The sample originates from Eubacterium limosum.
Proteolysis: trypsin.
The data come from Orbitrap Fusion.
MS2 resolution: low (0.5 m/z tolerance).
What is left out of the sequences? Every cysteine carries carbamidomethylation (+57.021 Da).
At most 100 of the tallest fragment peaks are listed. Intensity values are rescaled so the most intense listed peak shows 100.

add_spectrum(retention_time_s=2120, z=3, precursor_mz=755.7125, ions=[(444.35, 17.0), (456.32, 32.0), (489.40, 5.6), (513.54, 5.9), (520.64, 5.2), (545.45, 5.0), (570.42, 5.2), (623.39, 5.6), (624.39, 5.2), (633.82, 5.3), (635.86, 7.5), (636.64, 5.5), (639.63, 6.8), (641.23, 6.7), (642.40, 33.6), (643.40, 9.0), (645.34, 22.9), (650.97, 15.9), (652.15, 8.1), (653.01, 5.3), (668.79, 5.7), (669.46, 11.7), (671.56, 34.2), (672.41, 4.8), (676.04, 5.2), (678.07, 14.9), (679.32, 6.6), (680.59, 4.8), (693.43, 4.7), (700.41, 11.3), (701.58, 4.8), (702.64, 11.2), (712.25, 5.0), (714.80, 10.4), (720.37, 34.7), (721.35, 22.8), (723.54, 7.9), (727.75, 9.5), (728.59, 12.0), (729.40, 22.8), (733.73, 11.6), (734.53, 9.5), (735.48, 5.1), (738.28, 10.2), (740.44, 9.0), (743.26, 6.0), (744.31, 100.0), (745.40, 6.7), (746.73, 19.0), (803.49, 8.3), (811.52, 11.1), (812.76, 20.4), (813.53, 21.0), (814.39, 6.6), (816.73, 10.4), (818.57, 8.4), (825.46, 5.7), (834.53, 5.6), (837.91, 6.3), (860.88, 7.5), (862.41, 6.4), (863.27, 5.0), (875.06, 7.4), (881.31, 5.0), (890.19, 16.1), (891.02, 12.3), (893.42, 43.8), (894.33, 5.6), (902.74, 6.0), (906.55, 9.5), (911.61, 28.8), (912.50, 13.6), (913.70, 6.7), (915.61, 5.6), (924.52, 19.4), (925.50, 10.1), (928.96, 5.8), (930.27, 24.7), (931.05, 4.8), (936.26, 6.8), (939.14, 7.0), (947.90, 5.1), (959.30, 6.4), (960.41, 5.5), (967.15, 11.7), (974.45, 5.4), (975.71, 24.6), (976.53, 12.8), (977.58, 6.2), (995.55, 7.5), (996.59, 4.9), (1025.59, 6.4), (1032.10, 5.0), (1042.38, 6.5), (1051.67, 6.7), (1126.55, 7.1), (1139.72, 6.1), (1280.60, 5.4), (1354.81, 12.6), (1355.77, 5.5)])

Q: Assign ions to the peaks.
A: y4 (444.35), y5 (545.45), y6 (642.40), y9²⁺ (456.32), y10 (1025.59), y11 (1139.72), y11²⁺ (570.42), y12²⁺ (635.86), y13²⁺ (671.56), y19²⁺ (975.71), b7 (811.52), b8 (924.52), b9 (995.55), b10 (1126.55), b12 (1354.81), b12²⁺ (678.07), y7-NH3 (740.44), b5-H2O (623.39), b8-H2O (906.55), b15-H2O²⁺ (803.49), b15²⁺ or y16²⁺ (812.76), y9 or b17²⁺ (911.61), y6 isotope (643.40), b8 isotope (925.50), b9 isotope (996.59), b12 isotope (1355.77)

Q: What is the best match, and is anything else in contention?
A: EWPEVGLIAMNNPGDPTPSLK
Match confidence: confident, 99%
Next best: none close

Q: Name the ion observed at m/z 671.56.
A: Ion y13²⁺ is the peak at m/z 671.56: the last 13 residues (AMNNPGDPTPSLK), charge 2+.

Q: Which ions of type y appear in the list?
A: y4, y5, y6, y9, y10, y11, y12, y13 and y19.

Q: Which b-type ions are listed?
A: b7, b8, b9, b10 and b12.

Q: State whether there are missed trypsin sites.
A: None present.